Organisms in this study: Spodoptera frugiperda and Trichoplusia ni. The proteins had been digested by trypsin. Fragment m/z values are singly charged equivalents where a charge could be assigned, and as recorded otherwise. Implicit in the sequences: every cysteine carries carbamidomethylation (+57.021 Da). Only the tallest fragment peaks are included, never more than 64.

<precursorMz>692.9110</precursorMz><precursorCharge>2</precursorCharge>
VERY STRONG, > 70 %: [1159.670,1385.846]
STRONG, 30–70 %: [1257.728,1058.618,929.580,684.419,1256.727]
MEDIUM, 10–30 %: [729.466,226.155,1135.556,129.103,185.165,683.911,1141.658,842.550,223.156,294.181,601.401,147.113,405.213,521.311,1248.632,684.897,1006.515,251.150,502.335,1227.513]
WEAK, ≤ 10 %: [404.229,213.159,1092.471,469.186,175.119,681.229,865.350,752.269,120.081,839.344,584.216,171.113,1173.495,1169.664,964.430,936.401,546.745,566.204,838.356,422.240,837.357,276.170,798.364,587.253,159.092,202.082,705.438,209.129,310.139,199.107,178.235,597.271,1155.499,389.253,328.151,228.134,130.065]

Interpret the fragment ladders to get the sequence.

The precursor is at m/z 692.9110, its charge is 2+, and its neutral mass is 1383.807 Da.

y ladder, read from the C-terminal end, beginning with water plus a proton (19.018):
y1 175.119: +156.101 = R
y2 276.170: +101.051 = T
y3 389.253: +113.083 = L/I
y4 502.335: +113.082 = L/I
y5 601.401: +99.066 = V
y6 729.466: +128.065 = Q
y7 842.550: +113.084 = L/I
y8 929.580: +87.030 = S
y9 1058.618: +129.038 = E
y10 1159.670: +101.052 = T
y11 1256.727: +97.057 = P
MH+ minus the last y ion: 128.09 = K

The peptide KPTESLQVLLTR is the match, with a theoretical mass of 1383.809 Da. The steps do not tell L from I, so the letters chosen there are not shown by the ladders.

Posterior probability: 99%
Peak annotations:
- y1, 175.119
- y2, 276.170
- y3, 389.253
- y4, 502.335
- y5, 601.401
- y6, 729.466
- y7, 842.550
- y8, 929.580
- y9, 1058.618
- y10, 1159.670
- y11, 1256.727
- b2, 226.155
- y9-NH3 2+, 521.311
- y10-H2O, 1141.658
- b2-NH3, 209.129
- p-H2O 2+, 683.911
- PT-CO internal, 171.113
- VL-CO internal, 185.165
- PT internal, 199.107
- VL internal, 213.159
- QV internal, 228.134
- PTE-H2O internal, 310.139
- PTE internal, 328.151